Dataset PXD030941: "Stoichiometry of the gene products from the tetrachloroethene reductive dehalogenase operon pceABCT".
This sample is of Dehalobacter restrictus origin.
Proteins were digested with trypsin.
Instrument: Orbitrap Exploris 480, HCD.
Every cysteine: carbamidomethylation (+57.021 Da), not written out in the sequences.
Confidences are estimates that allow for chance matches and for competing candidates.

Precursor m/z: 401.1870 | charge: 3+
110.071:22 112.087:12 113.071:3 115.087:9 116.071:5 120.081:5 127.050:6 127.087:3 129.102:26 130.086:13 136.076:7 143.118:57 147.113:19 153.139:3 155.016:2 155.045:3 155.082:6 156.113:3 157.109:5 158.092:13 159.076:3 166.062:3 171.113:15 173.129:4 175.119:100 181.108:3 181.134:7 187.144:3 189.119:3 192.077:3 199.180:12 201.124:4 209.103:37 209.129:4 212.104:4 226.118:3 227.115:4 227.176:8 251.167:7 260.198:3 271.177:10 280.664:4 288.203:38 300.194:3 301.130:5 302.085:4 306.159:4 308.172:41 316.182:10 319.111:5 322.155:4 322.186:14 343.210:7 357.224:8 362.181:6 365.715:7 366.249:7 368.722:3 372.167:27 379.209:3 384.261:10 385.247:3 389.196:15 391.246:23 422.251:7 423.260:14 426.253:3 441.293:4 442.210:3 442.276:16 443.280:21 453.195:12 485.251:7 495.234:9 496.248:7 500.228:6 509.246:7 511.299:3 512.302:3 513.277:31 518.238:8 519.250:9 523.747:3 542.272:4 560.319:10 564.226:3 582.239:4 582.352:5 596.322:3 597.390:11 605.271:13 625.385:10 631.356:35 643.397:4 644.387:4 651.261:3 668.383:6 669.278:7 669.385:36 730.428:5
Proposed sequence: AHVPQSEM(+15.99)MR
Reliability: weak, 50%
Alternatives: AHVPQSEMM(+15.99)R, weak, 50%
Localization is not certain.
Protein: Elongation factor G (GQ588_08695, A0A857DHC2)
Measured neutral mass: 1200.539 Da
Matched peaks for the leading candidate: 175.119 (y1); 306.159 (y2); 453.195 (y3); 582.239 (y4); 209.103 (b2); 308.172 (b3); 157.109 (y1-H2O); 158.092 (y1-NH3); 389.196 (y3-CH4SO); 518.238 (y4-CH4SO); 564.226 (y4-H2O); 605.271 (y5-CH4SO); 651.261 (y5-H2O); 181.108 (a2); 110.071 (imm H); 112.087 (imm R-NH3)